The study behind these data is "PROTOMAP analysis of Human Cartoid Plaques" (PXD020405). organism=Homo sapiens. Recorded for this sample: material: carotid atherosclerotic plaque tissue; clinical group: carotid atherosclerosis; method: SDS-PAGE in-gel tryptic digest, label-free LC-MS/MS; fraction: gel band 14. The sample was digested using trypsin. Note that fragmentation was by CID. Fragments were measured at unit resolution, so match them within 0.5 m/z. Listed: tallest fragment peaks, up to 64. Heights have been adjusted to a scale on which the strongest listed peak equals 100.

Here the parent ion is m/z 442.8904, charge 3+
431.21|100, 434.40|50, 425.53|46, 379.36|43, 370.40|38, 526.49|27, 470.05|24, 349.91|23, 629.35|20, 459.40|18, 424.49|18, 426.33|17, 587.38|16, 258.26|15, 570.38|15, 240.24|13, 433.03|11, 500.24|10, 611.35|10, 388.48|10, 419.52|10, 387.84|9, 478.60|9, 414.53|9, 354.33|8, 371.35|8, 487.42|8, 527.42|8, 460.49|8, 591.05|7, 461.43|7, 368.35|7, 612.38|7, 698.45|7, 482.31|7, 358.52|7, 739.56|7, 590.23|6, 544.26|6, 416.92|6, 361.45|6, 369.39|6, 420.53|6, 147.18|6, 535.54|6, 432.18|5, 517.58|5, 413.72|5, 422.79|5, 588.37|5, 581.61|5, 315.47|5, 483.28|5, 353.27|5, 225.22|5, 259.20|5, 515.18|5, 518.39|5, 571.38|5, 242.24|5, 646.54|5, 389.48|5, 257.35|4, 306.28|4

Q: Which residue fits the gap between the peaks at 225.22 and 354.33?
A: The residue mass of glutamate (E) is 129.04, which matches the gap of 129.11.

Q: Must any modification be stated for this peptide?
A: Yes, report cyclisation to pyroglutamate on the N-terminus.

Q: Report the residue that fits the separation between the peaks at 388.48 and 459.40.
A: The spacing comes out at 70.92. That corresponds to alanine (A), residue mass 71.04.

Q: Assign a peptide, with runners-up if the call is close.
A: [Gln->pyro-Glu]-QLEEEQQALQK
ID confidence: 99%

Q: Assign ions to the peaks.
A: y1 147.18, b2 225.22, y2-NH3 258.26, b3 354.33, y3-H2O or b6²⁺ 370.40, y3 388.48, y7²⁺ 422.79, y4 459.40, y4+i 460.49, y8²⁺ 487.42, y5-NH3 570.38, y5-NH3+i 571.38, y5 587.38, y5+i 588.37

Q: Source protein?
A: Tropomyosin beta chain (TPM2, P07951), residues 38 to 48.

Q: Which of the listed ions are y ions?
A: y1, y3, y4, y5, y7 and y8.

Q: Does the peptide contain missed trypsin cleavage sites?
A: None present.